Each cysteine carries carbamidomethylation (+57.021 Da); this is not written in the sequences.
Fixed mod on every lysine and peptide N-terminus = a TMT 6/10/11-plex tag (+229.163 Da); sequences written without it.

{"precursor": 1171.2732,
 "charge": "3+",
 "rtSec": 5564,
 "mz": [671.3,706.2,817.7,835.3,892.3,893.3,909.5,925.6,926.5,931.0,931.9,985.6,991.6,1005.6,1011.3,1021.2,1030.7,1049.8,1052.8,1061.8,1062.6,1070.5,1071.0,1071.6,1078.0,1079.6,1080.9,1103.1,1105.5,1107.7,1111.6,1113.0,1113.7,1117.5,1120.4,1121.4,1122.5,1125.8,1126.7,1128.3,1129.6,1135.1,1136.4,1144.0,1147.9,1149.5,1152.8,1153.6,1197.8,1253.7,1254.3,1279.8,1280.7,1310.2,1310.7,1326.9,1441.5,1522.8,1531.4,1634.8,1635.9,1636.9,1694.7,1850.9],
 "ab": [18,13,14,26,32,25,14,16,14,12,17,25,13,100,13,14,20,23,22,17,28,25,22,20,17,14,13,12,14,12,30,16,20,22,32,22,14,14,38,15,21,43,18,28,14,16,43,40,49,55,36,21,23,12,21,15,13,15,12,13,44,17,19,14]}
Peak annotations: 835.3 y6, 892.3 y7, 1005.6 y8, 909.5 y17²⁺, 1694.7 b13, 1850.9 b15, 1011.3 b17²⁺, 1253.7 b22²⁺, 1310.2 b23²⁺, 1120.4 b8-NH3, 1121.4 b8-NH3+i
Top candidate: VFEMADSQDPTMIGVAVDTVGILGSSVEGK with an M+1 precursor (60%); or something else (40%)

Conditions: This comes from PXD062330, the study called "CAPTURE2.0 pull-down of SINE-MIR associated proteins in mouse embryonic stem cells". Sample species: Mus musculus. Experimental condition: strain: embryonic stem cells; material: cells; extract: CAPTURE2.0 biotin pull-down (biotinylated dCas9 with MIR-targeting sgRNAs). Enzyme: trypsin. Fragment spectra were generated by CID and measured on Orbitrap Eclipse. MS2 resolution: low (0.5 m/z tolerance).